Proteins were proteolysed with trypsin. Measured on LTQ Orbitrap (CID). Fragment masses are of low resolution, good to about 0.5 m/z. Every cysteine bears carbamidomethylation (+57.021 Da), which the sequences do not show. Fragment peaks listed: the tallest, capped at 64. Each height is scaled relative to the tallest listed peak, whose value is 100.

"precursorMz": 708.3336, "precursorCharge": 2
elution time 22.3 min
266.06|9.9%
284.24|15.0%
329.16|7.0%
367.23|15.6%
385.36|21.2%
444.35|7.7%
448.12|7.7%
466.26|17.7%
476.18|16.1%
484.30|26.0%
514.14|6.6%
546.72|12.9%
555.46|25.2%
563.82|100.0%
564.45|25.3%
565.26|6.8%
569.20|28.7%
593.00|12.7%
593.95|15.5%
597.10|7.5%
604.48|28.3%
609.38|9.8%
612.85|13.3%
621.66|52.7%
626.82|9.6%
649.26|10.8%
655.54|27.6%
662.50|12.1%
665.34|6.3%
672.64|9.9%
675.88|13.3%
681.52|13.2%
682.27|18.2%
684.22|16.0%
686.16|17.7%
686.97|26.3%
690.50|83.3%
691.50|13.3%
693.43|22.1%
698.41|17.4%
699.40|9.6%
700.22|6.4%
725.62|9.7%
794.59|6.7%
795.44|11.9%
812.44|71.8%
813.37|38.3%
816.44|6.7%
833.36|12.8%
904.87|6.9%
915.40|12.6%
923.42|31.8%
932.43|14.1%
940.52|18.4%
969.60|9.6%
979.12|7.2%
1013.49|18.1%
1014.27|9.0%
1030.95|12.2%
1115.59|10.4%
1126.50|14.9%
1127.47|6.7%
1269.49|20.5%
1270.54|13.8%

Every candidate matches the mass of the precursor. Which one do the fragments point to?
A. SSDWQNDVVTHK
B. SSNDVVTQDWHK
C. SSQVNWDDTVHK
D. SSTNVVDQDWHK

A, sequence SSDWQNDVVTHK. The b and y ions that match come to 15 for A, 5 for B, 6 for C and 4 for D.

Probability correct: 99%
Assignments: 284.24 = y_2+, 367.23 = y_3-H2O+, 385.36 = y_3+, 448.12 = a_4+, 466.26 = y_4-H2O+, 476.18 = b_4+, 484.30 = y_4+, 563.82 = y_9++, 621.66 = y_10++, 698.41 = y_6+, 795.44 = y_7-NH3+, 812.44 = y_7+, 813.37 = y_7+ isotope, 816.44 = b_7-NH3+, 833.36 = b_7+, 915.40 = b_8-NH3+, 932.43 = b_8+, 940.52 = y_8+, 1013.49 = b_9-H2O+, 1126.50 = y_9+, 1127.47 = y_9+ isotope, 1269.49 = b_11+, 1270.54 = b_11+ isotope